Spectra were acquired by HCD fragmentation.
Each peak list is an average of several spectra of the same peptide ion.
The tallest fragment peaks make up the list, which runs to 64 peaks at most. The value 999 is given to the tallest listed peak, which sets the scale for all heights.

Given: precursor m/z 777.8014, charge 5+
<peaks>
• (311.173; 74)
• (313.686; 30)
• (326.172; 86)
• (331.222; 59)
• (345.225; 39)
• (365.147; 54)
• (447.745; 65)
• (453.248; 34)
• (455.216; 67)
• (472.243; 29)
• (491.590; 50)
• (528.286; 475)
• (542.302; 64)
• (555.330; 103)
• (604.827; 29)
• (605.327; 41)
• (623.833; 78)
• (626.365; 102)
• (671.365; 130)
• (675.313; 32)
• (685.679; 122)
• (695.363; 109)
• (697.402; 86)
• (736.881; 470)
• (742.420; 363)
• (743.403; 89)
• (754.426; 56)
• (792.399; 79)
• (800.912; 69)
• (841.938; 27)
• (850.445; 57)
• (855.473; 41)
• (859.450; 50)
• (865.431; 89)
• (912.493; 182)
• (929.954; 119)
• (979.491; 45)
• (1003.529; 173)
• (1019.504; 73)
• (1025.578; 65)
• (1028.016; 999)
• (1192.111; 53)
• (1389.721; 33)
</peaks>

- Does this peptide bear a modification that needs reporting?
  No reportable modification.

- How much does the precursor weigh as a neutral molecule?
  3883.971 Da = 5 × (m/z − 1.00728).

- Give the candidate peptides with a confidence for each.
  KGGVNVAAGTGISNYINTIPVEEQPEYPGNLELERR (very strong)

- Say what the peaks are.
  313.686 b7++; 326.172 internal PVE; 331.222 y2; 365.147 internal SNY; 447.745 b11-H2O++; 455.216 internal PVEE; 491.590 y12+++; 528.286 internal ELER; 542.302 y9++; 555.330 b6; 604.827 b14-H2O++; 605.327 b14-H2O++ iso1; 623.833 y10++; 626.365 b7; 685.679 y17+++; 695.363 b15++; 697.402 b8; 736.881 y12++; 754.426 b9; 792.399 y13-NH3++; 800.912 y13++; 850.445 b18-H2O++; 855.473 b10; 859.450 b18++; 865.431 y14++; 912.493 b11; 929.954 y15++; 979.491 y16++; 1019.504 y17-NH3++; 1025.578 b12; 1028.016 y17++; 1192.111 y20++; 1389.721 b15

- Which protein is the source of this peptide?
  Pyruvate dehydrogenase E1 component (aceE, P0AFG8), residues 46 to 81.

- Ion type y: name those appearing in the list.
  y2, y9, y10, y12, y13, y14, y15, y16, y17 and y20.